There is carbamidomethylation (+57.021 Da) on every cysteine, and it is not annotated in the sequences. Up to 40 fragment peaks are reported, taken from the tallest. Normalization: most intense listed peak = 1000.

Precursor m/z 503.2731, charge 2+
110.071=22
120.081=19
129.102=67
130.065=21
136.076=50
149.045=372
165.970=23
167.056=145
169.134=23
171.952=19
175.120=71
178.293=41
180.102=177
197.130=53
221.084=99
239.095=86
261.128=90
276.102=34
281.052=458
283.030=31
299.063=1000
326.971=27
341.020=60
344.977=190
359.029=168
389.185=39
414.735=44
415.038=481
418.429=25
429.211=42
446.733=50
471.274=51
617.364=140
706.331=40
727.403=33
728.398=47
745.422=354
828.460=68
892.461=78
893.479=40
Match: IM(ox)QLSLER (confident)
Mods: oxidation on M2
Precursor mass error: -0.8 ppm
Matched intensity: 22%
Backbone bonds with an ion: 4 of 7
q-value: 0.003
Protein: Angiomotin-like protein 1 (AMOTL1, Q8IY63)
Position in protein: 265-272
Organism: Homo sapiens
Observed mass: 1004.532 Da
Annotation: 175.120 [y1 +R], 617.364 [y5], 745.422 [y6 +Q], 892.461 [y7 +M(ox)], 446.733 [y7^2+], 261.128 [b2 +IM(ox)], 389.185 [b3 +Q], 728.398 [y6-NH3], 828.460 [y7-CH4SO], 414.735 [y7-CH4SO^2+], 197.130 [b2-CH4SO], 471.274 [precursor-CH4SO^2+]

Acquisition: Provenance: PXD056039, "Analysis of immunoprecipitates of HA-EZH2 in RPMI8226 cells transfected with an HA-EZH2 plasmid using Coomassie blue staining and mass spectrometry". The sample originates from Homo sapiens. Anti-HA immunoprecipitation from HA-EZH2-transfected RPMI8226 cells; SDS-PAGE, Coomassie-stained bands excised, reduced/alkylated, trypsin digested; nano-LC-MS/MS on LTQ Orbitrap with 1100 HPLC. Protein cleavage by trypsin. The mass spectrometer used was LTQ Orbitrap, with HCD as the fragmentation method.